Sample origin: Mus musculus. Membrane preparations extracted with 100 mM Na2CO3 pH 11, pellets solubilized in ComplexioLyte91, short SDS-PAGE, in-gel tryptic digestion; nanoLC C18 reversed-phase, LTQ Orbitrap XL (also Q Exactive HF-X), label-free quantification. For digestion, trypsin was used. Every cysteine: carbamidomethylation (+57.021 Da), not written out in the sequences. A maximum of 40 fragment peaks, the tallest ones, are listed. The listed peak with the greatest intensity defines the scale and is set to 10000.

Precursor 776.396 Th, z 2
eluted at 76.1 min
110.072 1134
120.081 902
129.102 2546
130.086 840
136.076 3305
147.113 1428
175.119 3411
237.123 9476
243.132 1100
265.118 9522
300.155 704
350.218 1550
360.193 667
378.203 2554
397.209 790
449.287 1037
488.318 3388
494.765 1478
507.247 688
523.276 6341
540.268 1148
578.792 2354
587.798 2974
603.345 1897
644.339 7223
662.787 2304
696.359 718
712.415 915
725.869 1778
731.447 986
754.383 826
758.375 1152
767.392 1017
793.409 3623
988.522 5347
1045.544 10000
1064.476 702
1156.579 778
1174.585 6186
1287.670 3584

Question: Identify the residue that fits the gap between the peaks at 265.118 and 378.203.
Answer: Gap 113.085: leucine or isoleucine (L/I), residue mass 113.084.

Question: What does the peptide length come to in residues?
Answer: 13 amino acid residues.

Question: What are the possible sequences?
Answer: TYLEGPCKDSLLR
Probability correct: 99%

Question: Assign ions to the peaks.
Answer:
136.08	imm(Y)
175.12	y1
237.12	a2
243.13	int(LE)
265.12	b2
300.16	int(LEG)
360.19	b3-H2O
378.20	b3
397.21	int(LEGP)
488.32	y4
494.77	y8++
507.25	b4
523.28	y9++
578.79	y10-H2O++
587.80	y10++
603.35	y5
644.34	y11++
725.87	y12++
731.45	y6
767.39	precursor-H2O++
988.52	y8
1045.54	y9
1064.48	b9
1156.58	y10-H2O
1174.59	y10
1287.67	y11
Probably co-isolated: VIHVVTSEM(+15.99)DNYEPGVYTEK (3+), giving y1 147.11, b3 350.22, b4 449.29, y4 540.27, y6 696.36, y7 793.41